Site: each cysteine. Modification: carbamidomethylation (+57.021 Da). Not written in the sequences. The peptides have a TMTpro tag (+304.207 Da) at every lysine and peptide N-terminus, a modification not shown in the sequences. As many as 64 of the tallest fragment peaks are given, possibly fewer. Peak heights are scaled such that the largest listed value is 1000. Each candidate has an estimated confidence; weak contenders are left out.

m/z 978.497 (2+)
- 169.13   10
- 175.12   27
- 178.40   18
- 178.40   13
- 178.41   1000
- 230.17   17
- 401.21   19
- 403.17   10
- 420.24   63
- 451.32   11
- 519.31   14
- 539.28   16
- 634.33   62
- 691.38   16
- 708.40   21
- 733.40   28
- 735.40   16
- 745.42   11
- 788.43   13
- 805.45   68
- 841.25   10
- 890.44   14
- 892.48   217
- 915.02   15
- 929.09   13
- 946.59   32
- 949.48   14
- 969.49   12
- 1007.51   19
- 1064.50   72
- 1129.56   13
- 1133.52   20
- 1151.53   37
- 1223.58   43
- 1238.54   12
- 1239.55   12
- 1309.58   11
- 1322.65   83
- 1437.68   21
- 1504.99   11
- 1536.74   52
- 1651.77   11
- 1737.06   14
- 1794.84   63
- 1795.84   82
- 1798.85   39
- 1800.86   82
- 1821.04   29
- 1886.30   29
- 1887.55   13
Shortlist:
  DVDVSEDSPPPLPER 0.99
Mods: only the fixed ones
Elemental formula: C78[13C]7H135N19[15N]2O31
Intensity explained: 36%
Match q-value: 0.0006
Source protein: Tyrosine-protein phosphatase non-receptor type 12 (PTPN12, Q05209)
Protein's organism: Homo sapiens
Neutral mass: 1954.979 Da
Fragment ions: y1 (175.12) | y3 (401.21) | b1 (420.24) | b2 (519.31) | b3 (634.33) | y6-NH3 (691.38) | y6 (708.40) | b4 (733.40) | y7-NH3 (788.43) | y7 (805.45) | y8 (892.48) | b6 (949.48) | precursor-H2O^2 (969.49) | y9 (1007.51) | b7 (1064.50) | b8-H2O (1133.52) | b8 (1151.53) | y11 (1223.58) | y12 (1322.65) | y13 (1437.68) | y14 (1536.74)

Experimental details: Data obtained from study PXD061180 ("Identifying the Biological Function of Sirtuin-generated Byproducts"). The biological source of the sample is Homo sapiens. enzyme=trypsin. The instrument was Orbitrap Fusion Lumos, and the fragmentation method was HCD.